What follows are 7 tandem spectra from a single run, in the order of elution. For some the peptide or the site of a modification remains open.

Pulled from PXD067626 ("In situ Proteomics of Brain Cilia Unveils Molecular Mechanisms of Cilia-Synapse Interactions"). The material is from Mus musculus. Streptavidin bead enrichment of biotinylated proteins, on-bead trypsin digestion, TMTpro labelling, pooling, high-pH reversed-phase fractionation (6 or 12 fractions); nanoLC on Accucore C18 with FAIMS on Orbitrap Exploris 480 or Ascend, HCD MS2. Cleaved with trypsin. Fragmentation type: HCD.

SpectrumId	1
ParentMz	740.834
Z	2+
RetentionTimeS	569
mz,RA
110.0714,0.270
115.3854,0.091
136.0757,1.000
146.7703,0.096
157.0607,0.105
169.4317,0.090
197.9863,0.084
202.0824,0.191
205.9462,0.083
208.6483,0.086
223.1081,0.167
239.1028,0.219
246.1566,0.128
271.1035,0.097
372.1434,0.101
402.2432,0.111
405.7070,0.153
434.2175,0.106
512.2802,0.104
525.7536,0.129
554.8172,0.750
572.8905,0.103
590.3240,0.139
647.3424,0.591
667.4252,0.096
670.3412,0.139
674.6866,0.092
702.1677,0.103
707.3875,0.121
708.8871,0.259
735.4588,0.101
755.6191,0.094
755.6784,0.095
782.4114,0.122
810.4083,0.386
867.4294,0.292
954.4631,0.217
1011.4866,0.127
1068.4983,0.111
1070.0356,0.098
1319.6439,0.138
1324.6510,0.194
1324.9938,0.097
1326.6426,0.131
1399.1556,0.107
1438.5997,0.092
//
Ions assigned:
136.0757: imm Y
647.3424: b6
810.4083: b7
867.4294: b8
239.1028: y2
954.4631: b9
202.0824: int GSG
590.3240: b5
1011.4866: b10
782.4114: a7
1068.4983: b11
Best match: [TMTpro]-GGGGGGYGSGGSSYG (0.99)

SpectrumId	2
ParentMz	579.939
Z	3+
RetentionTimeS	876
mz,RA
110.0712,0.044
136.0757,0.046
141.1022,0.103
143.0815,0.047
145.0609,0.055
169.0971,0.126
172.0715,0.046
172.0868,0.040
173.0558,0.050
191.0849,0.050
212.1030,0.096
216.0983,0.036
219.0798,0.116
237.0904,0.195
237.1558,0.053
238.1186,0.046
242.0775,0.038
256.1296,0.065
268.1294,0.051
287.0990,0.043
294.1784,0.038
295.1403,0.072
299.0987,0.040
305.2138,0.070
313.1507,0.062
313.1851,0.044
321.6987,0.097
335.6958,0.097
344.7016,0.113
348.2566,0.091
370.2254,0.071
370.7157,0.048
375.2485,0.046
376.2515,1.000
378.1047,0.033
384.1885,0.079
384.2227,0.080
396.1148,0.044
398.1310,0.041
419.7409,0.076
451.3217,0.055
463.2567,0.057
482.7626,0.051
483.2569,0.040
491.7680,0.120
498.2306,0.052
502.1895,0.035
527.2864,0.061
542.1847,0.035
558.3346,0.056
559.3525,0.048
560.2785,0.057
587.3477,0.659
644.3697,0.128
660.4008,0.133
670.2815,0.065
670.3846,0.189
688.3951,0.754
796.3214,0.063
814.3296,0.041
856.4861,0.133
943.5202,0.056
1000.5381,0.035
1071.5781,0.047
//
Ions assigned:
376.2515: b1
688.3951: b4
587.3477: b3
237.0904: y2
670.3846: b4-H2O
856.4861: b6
660.4008: a4
169.0971: int PA
219.0798: y2-H2O
141.1022: int PA-CO
212.1030: int PN
348.2566: a1
384.1885: int NTPA
295.1403: int PNT-H2O
305.2138: tag ion
256.1296: int PAS
313.1507: int PNT
943.5202: b7
145.0609: int SG
498.2306: int PASGAN
173.0558: int GD
559.3525: a3
1071.5781: b9
238.1186: int PAS-H2O
172.0715: int NG
287.0990: int NGD
216.0983: int NT
1000.5381: b8
Best match: [TMTpro]-APNTPASGANGDGSMS (0.99)

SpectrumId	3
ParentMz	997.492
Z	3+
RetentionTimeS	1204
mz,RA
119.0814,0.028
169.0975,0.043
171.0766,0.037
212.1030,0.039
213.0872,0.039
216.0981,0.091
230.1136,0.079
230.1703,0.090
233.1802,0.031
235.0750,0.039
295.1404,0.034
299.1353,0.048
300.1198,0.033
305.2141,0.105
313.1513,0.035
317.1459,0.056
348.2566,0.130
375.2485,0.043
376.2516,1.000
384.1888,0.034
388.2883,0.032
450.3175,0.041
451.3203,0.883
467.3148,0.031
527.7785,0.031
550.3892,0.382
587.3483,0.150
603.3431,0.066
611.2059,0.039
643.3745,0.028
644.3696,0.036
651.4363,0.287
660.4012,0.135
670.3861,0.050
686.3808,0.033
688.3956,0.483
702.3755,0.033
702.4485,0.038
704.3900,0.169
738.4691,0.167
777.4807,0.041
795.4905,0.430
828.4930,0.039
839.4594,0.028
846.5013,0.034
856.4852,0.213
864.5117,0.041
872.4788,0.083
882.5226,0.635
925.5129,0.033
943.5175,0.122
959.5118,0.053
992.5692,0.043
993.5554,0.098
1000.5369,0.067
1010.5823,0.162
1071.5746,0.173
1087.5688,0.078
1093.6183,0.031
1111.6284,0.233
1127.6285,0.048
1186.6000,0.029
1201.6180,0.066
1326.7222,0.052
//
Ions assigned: no assignments
Best match: none found

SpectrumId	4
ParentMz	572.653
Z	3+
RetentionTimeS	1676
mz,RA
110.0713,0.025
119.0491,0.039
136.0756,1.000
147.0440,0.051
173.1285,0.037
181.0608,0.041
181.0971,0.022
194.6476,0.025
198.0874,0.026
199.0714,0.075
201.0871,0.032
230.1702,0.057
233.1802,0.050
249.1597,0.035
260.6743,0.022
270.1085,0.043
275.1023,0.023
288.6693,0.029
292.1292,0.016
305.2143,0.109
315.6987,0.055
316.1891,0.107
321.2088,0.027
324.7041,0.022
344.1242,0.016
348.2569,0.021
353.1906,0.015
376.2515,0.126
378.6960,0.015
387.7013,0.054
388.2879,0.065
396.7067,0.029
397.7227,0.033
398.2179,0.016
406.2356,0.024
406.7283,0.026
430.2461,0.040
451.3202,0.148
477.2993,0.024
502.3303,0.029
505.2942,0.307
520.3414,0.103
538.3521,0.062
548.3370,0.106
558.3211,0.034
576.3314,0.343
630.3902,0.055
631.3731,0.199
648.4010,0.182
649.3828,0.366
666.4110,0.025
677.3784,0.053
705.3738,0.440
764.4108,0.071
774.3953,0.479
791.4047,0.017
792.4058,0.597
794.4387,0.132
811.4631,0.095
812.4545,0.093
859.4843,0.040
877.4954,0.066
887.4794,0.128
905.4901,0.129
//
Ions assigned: no assignments
Best match: unknown

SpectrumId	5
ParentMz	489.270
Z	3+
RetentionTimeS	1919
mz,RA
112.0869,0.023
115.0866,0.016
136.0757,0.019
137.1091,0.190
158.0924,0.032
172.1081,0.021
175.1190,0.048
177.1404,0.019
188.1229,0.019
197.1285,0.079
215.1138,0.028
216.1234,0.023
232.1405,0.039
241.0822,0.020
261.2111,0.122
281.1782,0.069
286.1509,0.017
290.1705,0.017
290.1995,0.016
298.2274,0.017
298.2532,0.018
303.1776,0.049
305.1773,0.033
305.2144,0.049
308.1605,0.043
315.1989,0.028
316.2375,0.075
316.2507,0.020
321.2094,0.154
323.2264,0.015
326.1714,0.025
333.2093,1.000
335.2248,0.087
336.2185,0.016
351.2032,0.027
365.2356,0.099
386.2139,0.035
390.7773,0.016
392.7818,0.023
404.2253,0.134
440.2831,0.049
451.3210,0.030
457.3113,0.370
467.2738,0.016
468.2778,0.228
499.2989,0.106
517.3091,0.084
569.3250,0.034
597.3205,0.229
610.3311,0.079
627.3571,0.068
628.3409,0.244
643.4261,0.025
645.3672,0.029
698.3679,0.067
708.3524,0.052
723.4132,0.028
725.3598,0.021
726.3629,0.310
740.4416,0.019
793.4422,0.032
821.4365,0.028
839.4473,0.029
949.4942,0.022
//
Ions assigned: no assignments
Best match: no reliable match

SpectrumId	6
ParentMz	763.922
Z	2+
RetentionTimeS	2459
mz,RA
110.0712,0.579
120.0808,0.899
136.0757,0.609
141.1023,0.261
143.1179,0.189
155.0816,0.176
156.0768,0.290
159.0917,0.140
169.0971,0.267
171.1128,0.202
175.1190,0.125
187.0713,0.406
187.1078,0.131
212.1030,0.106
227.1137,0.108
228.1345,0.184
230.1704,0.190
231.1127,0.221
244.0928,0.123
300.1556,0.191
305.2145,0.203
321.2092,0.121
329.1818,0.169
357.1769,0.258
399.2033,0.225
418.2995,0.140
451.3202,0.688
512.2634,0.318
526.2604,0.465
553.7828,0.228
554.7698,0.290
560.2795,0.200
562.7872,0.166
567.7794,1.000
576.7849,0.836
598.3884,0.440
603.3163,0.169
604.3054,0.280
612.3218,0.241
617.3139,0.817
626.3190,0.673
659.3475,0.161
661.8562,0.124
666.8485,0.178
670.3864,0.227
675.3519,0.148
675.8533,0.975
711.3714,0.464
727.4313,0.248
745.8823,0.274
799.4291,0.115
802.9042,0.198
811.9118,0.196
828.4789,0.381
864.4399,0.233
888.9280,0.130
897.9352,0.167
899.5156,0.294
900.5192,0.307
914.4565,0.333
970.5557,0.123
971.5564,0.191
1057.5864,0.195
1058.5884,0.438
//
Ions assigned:
120.0808: imm F
451.3202: y1
598.3884: y2
828.4789: y4
900.5192: y5 isotope
899.5156: y5
357.1769: b4
727.4313: y3
305.2145: tag ion
171.1128: b2
1057.5864: y7
300.1556: int LGE
143.1179: a2
228.1345: b3
329.1818: a4
970.5557: y6
Best match: GLGEISAATEFK[TMTpro] (0.99)

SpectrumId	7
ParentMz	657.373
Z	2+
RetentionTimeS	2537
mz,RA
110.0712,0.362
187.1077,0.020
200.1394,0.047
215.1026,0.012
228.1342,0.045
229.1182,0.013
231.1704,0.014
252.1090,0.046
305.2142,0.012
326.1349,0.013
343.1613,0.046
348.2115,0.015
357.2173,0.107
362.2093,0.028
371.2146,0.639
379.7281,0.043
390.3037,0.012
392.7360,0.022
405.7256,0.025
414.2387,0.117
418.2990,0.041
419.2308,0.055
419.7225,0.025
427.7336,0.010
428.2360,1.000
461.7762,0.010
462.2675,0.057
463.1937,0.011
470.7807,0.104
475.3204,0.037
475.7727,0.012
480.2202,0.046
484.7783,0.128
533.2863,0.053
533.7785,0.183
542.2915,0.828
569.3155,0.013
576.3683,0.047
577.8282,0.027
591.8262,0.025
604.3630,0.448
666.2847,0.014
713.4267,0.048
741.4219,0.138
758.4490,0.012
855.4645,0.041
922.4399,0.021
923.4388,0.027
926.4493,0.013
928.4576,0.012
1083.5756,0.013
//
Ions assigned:
428.2360: b5 2+
542.2915: b7 2+
371.2146: b4 2+
604.3630: b3
110.0712: imm H
533.7785: b7-NH3 2+
741.4219: b4
484.7783: b6 2+
419.2308: b5-H2O 2+
533.2863: b7-H2O 2+
713.4267: a4
576.3683: a3
200.1394: int NI-CO
252.1090: int HN
343.1613: int NID
480.2202: int HNID
228.1342: int NI
855.4645: b5
418.2990: b1
475.3204: b2
362.2093: b4-H2O 2+
591.8262: b8 2+
419.7225: b5-NH3 2+
187.1077: int DV-CO
231.1704: y2
229.1182: int ID
1083.5756: b7
215.1026: int DV
390.3037: a1
305.2142: tag ion
475.7727: b6-H2O 2+
Best match: [TMTpro]-LGEHNIDVL (0.99)